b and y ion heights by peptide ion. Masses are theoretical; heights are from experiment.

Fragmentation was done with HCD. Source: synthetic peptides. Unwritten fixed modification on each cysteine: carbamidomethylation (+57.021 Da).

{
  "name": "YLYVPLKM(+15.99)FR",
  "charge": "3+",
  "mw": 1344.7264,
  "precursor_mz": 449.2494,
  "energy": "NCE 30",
  "data": [[175.119, 5.8, "y1"], [277.155, 32.7, "b2"], [299.163, 1.1, "y4++"], [322.187, 1.7, "y2"], [355.705, 1.9, "y5++"], [404.231, 100.0, "y6++"], [453.765, 11.8, "y7++"], [469.223, 4.0, "y3"], [535.297, 7.7, "y8++"], [591.839, 9.5, "y9++"], [597.318, 17.5, "y4"], [710.402, 8.8, "y5"], [807.455, 55.1, "y6"], [906.523, 1.6, "y7"]]
}

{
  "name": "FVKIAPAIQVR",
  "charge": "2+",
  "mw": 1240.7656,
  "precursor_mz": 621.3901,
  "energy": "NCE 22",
  "data": [[175.119, 1.3, "y1"], [247.144, 8.1, "b2"], [375.239, 16.5, "b3"], [402.246, 1.8, "y3"], [488.323, 43.8, "b4"], [498.322, 100.0, "y9++"], [547.856, 4.1, "y10++"], [559.360, 44.6, "b5"], [683.420, 75.2, "y6"], [727.450, 1.5, "b7"], [754.457, 70.7, "y7"], [840.534, 1.5, "b8"], [867.541, 49.9, "y8"], [995.636, 13.4, "y9"], [1067.661, 1.4, "b10"]]
}

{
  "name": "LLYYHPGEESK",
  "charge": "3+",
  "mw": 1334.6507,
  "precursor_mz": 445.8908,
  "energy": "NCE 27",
  "data": [[147.113, 10.3, "y1"], [227.175, 17.9, "b2"], [234.145, 13.6, "y2"], [323.656, 8.7, "y6++"], [363.187, 1.8, "y3"], [392.185, 27.4, "y7++"], [394.211, 0.9, "b6++"], [473.717, 15.2, "y8++"], [492.230, 0.9, "y4"], [549.251, 4.7, "y5"], [555.249, 100.0, "y9++"], [611.791, 48.0, "y10++"], [646.304, 50.5, "y6"], [690.361, 1.3, "b5"], [783.363, 12.5, "y7"], [946.427, 3.8, "y8"]]
}

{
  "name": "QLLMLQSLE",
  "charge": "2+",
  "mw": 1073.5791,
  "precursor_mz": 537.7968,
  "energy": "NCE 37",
  "data": [[148.060, 100.0, "y1"], [242.150, 49.2, "b2"], [261.145, 16.7, "y2"], [355.234, 69.2, "b3"], [486.274, 43.5, "b4"], [599.359, 11.5, "b5"]]
}

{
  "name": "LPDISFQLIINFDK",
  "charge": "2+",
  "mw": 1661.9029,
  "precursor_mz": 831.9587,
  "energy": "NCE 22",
  "data": [[147.113, 19.7, "y1"], [326.171, 43.4, "b3"], [409.208, 13.0, "y3"], [439.255, 14.2, "b4"], [523.251, 40.7, "y4"], [526.287, 13.7, "b5"], [636.335, 22.5, "y5"], [749.419, 13.9, "y6"], [775.417, 100.0, "y13++"], [990.562, 12.6, "y8"], [1027.582, 19.8, "b9"], [1137.630, 34.6, "y9"], [1224.662, 60.4, "y10"], [1337.746, 16.5, "y11"], [1452.773, 17.7, "y12"]]
}

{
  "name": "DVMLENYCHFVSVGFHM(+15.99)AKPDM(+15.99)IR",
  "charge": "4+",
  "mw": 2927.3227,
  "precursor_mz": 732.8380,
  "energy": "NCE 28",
  "data": [[175.119, 3.8, "y1"], [215.103, 64.3, "b2"], [346.143, 35.2, "b3"], [435.238, 4.3, "y3"], [445.550, 1.9, "y11+++"], [459.227, 7.0, "b4"], [497.246, 4.6, "y8++"], [507.583, 1.9, "y13+++"], [565.776, 5.9, "y9++"], [588.270, 3.8, "b5"], [635.315, 5.4, "y16+++"], [639.310, 5.2, "y10++"], [647.318, 17.0, "y5"], [667.821, 12.2, "y11++"], [688.659, 8.0, "y17+++"], [717.355, 7.8, "y12++"], [743.013, 12.9, "y18+++"], [760.871, 23.4, "y13++"], [781.027, 29.6, "y19+++"], [810.405, 8.3, "y14++"], [824.042, 71.4, "y20+++"], [846.450, 7.9, "y7"], [861.736, 79.3, "y21+++"], [883.939, 7.2, "y15++"], [905.416, 100.0, "y22+++"], [952.469, 7.4, "y16++"], [1032.484, 7.1, "y17++"]]
}